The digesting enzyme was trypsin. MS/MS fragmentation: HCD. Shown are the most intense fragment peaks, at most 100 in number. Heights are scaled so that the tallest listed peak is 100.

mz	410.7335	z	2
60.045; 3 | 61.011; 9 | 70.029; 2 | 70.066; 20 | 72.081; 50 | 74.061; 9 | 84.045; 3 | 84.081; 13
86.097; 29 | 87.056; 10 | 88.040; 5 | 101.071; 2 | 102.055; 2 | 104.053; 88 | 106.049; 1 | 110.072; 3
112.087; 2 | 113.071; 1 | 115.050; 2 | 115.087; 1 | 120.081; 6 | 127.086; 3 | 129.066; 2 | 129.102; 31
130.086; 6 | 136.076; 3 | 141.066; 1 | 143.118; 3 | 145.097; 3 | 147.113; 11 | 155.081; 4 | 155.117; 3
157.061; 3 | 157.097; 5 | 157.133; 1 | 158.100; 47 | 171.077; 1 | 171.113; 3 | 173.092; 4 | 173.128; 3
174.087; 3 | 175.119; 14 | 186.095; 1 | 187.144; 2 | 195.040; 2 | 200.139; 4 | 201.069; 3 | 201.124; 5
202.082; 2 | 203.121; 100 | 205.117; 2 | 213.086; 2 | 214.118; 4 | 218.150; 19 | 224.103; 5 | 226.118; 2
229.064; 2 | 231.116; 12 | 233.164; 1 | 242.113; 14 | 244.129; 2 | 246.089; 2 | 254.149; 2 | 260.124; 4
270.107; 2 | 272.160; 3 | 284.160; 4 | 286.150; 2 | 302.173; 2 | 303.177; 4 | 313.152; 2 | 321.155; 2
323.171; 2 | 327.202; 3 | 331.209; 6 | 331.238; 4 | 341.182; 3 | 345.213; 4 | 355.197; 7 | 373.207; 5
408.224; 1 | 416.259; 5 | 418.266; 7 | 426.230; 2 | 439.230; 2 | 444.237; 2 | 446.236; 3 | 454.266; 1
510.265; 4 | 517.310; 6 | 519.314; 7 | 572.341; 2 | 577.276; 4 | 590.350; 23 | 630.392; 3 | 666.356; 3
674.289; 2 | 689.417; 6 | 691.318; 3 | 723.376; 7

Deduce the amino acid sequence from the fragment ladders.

The precursor appears at m/z 410.7335 with charge 2+; its neutral mass is 819.452 Da.

y fragments, read from the C-terminus, starting with one water and one proton (19.018):
y1 147.113: +128.095 = K
y2 218.150: +71.037 = A
y3 331.238: +113.088 = L/I
y4 418.266: +87.028 = S
y5 519.314: +101.048 = T
y6 590.350: +71.036 = A
y7 689.417: +99.067 = V
How far from the last y ion to MH+? 131.04 = M

The sequence assigned to this spectrum is MVATSLAK, and its computed mass is 819.452 Da. The mass differences alone cannot distinguish L from I.

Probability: 0.99
Annotated peaks: 60.045 Imm-S; 72.081 Imm-V; 74.061 Imm-T; 84.081 Imm-K-NH3; 86.097 Imm-L/I; 104.053 Imm-M; 129.102 y1-H2O; 130.086 y1-NH3; 143.118 int. VA-CO; 145.097 int. AT-CO; 147.113 y1; 155.081 int. AT-H2O; 171.113 int. VA; 173.092 int. AT; 200.139 y2-H2O; 201.124 y2-NH3; 203.121 a2; 218.150 y2; 231.116 b2; 242.113 int. ATS-H2O; 254.149 int. VAT-H2O; 260.124 int. ATS; 272.160 int. VAT; 284.160 int. TSL-H2O; 302.173 int. TSL; 331.238 y3; 345.213 y7^2+; 373.207 int. ATSL; 418.266 y4; 519.314 y5; 572.341 y6-H2O; 590.350 y6; 689.417 y7